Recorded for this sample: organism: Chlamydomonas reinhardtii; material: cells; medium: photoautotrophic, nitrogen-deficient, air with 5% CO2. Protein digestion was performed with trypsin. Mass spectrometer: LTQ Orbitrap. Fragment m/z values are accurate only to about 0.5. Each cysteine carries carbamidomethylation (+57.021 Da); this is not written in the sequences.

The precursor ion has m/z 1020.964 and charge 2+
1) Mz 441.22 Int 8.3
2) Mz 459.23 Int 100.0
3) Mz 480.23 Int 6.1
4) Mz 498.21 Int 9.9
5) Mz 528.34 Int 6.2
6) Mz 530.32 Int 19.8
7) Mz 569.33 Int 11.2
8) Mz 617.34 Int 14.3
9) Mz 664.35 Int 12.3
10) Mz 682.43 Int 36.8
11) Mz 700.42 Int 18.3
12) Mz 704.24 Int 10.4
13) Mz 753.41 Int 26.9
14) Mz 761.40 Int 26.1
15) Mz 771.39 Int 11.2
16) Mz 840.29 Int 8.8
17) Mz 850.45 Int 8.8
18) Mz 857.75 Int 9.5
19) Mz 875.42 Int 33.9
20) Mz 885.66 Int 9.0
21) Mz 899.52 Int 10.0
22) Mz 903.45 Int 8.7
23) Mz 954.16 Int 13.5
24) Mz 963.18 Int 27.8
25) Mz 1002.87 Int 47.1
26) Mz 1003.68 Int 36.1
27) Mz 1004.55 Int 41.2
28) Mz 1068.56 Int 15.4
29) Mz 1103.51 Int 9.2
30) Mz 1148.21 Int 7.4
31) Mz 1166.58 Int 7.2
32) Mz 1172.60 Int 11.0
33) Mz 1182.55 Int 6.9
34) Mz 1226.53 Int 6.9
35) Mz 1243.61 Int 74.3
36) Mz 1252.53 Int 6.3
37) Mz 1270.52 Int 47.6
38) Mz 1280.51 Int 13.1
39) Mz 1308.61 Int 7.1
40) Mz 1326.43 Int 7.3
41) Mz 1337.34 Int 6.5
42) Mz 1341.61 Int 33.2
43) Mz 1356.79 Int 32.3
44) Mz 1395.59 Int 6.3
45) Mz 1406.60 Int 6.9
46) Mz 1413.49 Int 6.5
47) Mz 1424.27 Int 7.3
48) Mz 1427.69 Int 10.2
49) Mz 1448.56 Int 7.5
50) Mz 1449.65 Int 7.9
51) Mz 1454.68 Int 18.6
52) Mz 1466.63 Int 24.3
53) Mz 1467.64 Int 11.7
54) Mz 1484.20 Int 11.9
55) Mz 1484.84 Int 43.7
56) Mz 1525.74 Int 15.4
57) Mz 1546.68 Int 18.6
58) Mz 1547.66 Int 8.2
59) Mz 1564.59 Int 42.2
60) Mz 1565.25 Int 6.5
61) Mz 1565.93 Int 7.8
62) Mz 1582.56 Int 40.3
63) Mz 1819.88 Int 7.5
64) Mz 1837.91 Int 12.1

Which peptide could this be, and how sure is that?
ATASGGAALAS(ph)VENGSSAPSAGK (high, 99%)

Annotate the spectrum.
441.22 -> y5-H2O | 459.23 -> y5 | 498.21 -> b7-H2O | 530.32 -> y6 | 569.33 -> b8-H2O | 617.34 -> y7 | 682.43 -> b9-H2O | 700.42 -> b9 | 704.24 -> y8 | 753.41 -> b10-H2O | 761.40 -> y9 | 771.39 -> b10 | 840.29 -> b11-H3PO4 | 850.45 -> y20-H3PO4++ | 875.42 -> y10 | 899.52 -> y20++ | 1004.55 -> y11 | 1068.56 -> b13-H3PO4 | 1103.51 -> y12 | 1166.58 -> b13 | 1172.60 -> y13-H3PO4 | 1182.55 -> b14-H3PO4 | 1243.61 -> y14-H3PO4 | 1270.52 -> y13 | 1280.51 -> b14 | 1341.61 -> y14 | 1356.79 -> y15-H3PO4 | 1406.60 -> b16-H2O | 1427.69 -> y16-H3PO4 | 1454.68 -> y15 | 1484.84 -> b18-H3PO4 | 1525.74 -> y16 | 1564.59 -> b18-H2O | 1582.56 -> b18 | 1819.88 -> b21-H2O | 1837.91 -> b21

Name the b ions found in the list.
b9, b10, b13, b14, b18 and b21.

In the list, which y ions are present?
y5, y6, y7, y8, y9, y10, y11, y12, y13, y14, y15, y16 and y20.

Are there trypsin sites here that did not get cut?
No.